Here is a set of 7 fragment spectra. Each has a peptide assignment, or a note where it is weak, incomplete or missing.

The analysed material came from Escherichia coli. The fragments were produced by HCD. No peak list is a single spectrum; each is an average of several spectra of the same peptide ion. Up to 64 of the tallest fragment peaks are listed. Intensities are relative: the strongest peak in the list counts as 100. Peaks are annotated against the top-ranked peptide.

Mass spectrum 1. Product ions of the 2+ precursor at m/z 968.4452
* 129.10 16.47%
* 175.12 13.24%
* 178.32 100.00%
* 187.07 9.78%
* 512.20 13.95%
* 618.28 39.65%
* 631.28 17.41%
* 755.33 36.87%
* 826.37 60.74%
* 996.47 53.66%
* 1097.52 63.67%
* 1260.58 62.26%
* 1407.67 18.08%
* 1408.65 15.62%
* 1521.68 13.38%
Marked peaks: 175.12 is y1, 618.28 is y5, 755.33 is y6, 826.37 is y7, 996.47 is y9, 1097.52 is y10, 1260.58 is y11, 1521.68 is y13, 512.20 is b5-NH3, 129.10 is a2, 187.07 is internal GE
Candidate: VGEENFYTGIAHGEQER
Confidence: confident, 99%
Cleavages seen: 8 of 16
Protein match: NADH-quinone oxidoreductase subunit G (nuoG, P33602)

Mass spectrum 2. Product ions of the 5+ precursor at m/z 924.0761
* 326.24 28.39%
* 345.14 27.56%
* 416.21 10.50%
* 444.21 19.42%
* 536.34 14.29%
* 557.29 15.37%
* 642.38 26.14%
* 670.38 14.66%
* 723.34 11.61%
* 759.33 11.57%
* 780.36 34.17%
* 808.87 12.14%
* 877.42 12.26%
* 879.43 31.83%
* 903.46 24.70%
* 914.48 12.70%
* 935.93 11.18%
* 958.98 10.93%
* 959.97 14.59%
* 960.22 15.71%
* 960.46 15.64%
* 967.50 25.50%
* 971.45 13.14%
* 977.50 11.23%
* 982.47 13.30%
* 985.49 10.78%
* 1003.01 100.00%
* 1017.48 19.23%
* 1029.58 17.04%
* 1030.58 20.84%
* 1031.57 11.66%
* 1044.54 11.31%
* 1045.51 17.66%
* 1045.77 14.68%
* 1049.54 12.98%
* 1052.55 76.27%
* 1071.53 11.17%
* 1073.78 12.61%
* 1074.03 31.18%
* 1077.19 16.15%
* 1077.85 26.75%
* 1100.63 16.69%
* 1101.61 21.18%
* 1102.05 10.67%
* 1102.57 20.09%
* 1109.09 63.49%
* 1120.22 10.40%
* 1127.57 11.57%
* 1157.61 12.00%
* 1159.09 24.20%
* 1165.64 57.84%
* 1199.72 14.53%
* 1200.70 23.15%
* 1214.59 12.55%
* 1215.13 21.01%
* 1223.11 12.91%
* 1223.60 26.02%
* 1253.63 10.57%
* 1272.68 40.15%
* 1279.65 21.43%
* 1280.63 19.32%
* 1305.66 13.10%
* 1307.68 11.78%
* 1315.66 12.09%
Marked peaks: 536.34 is y4, 1017.48 is y17++, 1074.03 is y18++, 1159.09 is y20++, 1223.11 is y21++, 1279.65 is y22++, 1077.19 is y29+++, 1157.61 is y31+++, 326.24 is b3, 985.49 is y17-CH4SO++, 1214.59 is y21-NH3++, 1223.60 is y21++ isotope
Candidate: VLLLDNLSDYIKPGMSVEAIQGIIASM(+15.99)KGDYEDRVDDYIIK
Confidence: possible, 60%

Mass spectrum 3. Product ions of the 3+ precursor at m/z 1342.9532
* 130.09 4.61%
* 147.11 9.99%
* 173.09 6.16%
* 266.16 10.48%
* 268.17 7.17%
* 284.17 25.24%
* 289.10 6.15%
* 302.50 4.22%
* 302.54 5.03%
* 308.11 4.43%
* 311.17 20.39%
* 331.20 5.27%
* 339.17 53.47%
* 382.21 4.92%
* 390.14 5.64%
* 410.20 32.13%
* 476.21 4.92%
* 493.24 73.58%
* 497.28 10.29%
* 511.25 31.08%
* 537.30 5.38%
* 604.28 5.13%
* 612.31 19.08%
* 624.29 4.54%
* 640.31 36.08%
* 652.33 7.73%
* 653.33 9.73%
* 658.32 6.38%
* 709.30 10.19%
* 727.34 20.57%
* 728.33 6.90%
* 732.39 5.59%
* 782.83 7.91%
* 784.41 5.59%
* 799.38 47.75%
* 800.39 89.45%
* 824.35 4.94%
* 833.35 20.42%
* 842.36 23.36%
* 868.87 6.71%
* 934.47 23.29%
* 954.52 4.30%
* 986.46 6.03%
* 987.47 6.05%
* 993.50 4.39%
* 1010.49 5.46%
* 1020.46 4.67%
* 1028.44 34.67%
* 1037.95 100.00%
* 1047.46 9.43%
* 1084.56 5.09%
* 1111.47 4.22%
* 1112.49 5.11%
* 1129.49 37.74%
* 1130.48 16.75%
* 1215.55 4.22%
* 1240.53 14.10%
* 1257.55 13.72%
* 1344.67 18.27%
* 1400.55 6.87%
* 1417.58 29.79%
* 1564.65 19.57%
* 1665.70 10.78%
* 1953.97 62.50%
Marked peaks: 147.11 is y1, 284.17 is y2, 497.28 is y4, 612.31 is y5, 727.34 is y6, 842.36 is y7, 1028.44 is y8, 1129.49 is y9, 1257.55 is y10, 1417.58 is y11, 709.30 is y11++, 1564.65 is y12, 782.83 is y12++, 1665.70 is y13, 833.35 is y13++, 868.87 is y14++, 130.09 is y1-NH3, 266.16 is y2-H2O, 824.35 is y7-H2O, 1111.47 is y9-H2O, 1240.53 is y10-NH3, 1400.55 is y11-NH3, 1037.95 is y17-H2O++, 390.14 is internal C(+57.02)QT, 728.33 is y6 isotope, 1112.49 is y9-H2O isotope, 1130.48 is y9 isotope
Candidate: VAFQIIN(+0.98)DELYLDGN(+0.98)ARQN(+0.98)LATFC(+57.02)QTWDDDNVHK
Confidence: possible, 45%
Next best: VAFQIIN(+0.98)DELYLDGNAR(+0.98)QN(+0.98)LATFC(+57.02)QTWDDDNVHK [unlikely, 15%]; VAFQIINDELYLDGN(+0.98)AR(+0.98)QN(+0.98)LATFC(+57.02)QTWDDDNVHK [unlikely, 15%]; VAFQIIN(+0.98)DELYLDGN(+0.98)AR(+0.98)QNLATFC(+57.02)QTWDDDNVHK [unlikely, 15%]

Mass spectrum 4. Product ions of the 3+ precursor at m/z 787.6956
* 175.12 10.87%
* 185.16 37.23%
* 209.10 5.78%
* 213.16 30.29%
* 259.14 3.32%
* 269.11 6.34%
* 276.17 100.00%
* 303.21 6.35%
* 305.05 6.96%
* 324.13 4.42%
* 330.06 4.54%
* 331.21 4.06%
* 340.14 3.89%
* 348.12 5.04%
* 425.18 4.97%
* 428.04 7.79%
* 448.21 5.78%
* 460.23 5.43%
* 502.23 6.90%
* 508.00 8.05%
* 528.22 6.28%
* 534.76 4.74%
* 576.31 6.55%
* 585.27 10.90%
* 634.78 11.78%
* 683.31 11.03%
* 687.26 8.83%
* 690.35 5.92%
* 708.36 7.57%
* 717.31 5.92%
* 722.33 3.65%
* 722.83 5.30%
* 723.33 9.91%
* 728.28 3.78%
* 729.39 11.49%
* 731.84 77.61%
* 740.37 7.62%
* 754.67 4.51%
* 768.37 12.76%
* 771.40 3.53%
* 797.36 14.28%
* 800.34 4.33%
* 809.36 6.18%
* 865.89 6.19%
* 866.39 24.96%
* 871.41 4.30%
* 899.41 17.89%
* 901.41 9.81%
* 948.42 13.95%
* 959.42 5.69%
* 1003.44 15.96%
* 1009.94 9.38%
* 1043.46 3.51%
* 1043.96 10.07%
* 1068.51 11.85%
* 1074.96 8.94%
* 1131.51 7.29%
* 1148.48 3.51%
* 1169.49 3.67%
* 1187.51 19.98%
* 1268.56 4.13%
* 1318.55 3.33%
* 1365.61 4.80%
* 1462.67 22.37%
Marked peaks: 175.12 is y1, 276.17 is y2, 448.21 is y4, 585.27 is y5, 722.33 is y6, 809.36 is y7, 866.39 is y8, 1003.44 is y9, 502.23 is y9++, 1131.51 is y10, 1268.56 is y11, 634.78 is y11++, 1365.61 is y12, 683.31 is y12++, 1462.67 is y13, 731.84 is y13++, 797.36 is y14++, 865.89 is y15++, 901.41 is y16++, 1074.96 is y19++, 754.67 is y20+++, 213.16 is b2, 768.37 is b7, 899.41 is b8, 1043.46 is b19++, 259.14 is y2-NH3, 722.83 is y13-H2O++, 723.33 is y13-NH3++, 185.16 is a2, 740.37 is a7, 871.41 is a8, 209.10 is internal AH, 269.11 is internal HM, 324.13 is internal DAH, 340.14 is internal AHM, 348.12 is internal MTD, 425.18 is internal TDAH, 460.23 is internal PPHQ
Candidate: VLMTDAHMPPHQHGSHHGDTR
Confidence: confident, 99%
Cleavages seen: 17 of 20
Protein match: N-methyl-L-tryptophan oxidase (solA, P40874)

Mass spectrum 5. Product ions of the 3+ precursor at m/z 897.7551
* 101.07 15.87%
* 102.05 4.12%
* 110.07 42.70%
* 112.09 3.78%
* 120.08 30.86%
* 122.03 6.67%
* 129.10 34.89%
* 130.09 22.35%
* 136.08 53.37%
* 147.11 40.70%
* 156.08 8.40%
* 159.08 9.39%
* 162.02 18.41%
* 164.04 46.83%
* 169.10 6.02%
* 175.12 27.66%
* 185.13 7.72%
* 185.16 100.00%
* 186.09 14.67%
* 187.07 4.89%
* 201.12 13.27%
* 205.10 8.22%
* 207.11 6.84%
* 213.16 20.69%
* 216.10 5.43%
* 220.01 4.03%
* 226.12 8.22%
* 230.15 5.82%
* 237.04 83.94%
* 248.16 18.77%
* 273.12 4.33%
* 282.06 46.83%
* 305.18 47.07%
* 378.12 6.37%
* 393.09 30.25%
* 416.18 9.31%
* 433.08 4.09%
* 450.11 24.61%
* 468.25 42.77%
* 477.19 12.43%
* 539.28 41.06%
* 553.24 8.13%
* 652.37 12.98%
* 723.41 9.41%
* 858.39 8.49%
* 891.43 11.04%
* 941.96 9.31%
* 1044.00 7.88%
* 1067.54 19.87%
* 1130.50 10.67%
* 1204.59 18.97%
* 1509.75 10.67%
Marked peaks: 147.11 is y1, 248.16 is y2, 305.18 is y3, 468.25 is y4, 539.28 is y5, 652.37 is y6, 723.41 is y7, 1067.54 is y10, 1204.59 is y11, 1509.75 is y14, 891.43 is y17++, 941.96 is y18++, 1044.00 is y20++, 129.10 is y1-H2O, 130.09 is y1-NH3, 230.15 is y2-H2O, 159.08 is internal TG, 185.13 is internal AI, 186.09 is internal QG, 205.10 is internal GF, 216.10 is internal SQ, 273.12 is internal GSQ, 416.18 is internal SEQA, 101.07 is Q immonium, 102.05 is E immonium, 110.07 is H immonium, 120.08 is F immonium, 136.08 is Y immonium
Candidate: (+104.03)-VIC(+57.02)QGFTGSQGTFHSEQAIAYGTK
Confidence: confident, 99%
Cleavages seen: 13 of 23
Protein match: Succinate--CoA ligase [ADP-forming] subunit alpha (sucD, P0AGE9)

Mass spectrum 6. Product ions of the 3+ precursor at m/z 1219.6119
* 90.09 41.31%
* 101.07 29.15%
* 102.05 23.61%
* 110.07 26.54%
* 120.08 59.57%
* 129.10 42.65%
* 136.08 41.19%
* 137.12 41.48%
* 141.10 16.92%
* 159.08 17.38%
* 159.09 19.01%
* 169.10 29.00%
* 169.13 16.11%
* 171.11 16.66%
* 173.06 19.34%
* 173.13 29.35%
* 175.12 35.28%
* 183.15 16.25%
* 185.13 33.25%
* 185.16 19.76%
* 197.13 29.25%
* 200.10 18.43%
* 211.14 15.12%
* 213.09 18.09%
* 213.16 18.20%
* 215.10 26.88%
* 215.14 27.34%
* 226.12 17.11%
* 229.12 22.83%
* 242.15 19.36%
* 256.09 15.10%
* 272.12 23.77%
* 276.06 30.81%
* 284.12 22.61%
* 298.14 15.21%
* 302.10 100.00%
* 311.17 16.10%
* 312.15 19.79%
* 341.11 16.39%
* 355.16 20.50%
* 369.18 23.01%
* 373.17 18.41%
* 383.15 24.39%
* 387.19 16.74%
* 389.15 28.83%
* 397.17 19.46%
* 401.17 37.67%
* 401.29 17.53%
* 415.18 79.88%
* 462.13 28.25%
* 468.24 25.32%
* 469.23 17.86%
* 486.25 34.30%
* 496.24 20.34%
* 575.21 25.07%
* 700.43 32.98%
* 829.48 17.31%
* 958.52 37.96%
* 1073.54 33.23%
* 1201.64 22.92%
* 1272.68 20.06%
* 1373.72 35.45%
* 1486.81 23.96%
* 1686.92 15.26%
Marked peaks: 175.12 is y1, 401.29 is y3, 700.43 is y6, 829.48 is y7, 958.52 is y8, 1073.54 is y9, 1201.64 is y10, 1272.68 is y11, 1373.72 is y12, 1486.81 is y13, 1686.92 is y15, 215.10 is b2, 272.12 is b3, 401.17 is b4, 383.15 is b4-H2O, 496.24 is b5-H2O, 373.17 is a4, 302.10 is internal N(+0.98)GE, 389.15 is internal C(+57.02)DL, 415.18 is internal N(+0.98)GEL, 462.13 is internal DAC(+57.02)D, 101.07 is Q immonium, 102.05 is E immonium
Candidate: VN(+0.98)GELVDAC(+57.02)DLIENDAQLSIITAKDEEGLEIIR
Confidence: probable, 90%
Cleavages seen: 14 of 32
Protein match: Threonine--tRNA ligase (thrS, P0A8M3)

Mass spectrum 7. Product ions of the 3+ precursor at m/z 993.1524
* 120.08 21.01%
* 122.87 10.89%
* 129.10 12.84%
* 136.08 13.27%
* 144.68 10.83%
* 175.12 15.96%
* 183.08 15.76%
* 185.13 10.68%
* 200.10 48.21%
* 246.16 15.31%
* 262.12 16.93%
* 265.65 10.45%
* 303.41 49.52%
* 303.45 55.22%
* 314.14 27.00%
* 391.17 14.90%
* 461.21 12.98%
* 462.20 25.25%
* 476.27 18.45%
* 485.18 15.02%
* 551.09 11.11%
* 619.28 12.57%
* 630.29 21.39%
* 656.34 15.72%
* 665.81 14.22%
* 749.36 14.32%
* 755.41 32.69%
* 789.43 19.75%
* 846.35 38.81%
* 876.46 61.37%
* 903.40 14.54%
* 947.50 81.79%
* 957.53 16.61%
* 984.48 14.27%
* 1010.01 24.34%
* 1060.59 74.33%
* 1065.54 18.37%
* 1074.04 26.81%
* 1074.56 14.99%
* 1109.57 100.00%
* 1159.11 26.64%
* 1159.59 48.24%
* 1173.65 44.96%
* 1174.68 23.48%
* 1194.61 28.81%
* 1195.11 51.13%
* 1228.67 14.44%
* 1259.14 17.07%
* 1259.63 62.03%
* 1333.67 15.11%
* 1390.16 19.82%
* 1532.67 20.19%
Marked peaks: 175.12 is y1, 246.16 is y2, 476.27 is y4, 789.43 is y7, 876.46 is y8, 947.50 is y9, 1060.59 is y10, 1173.65 is y11, 656.34 is b6, 755.41 is b7, 630.29 is b11++, 665.81 is b12++, 846.35 is b15++, 1174.68 is y11 isotope
Candidate: VERAEAVC(+57.02)SQEAMDDIILASDVVMVAR
Confidence: confident, 99%
Cleavages seen: 13 of 26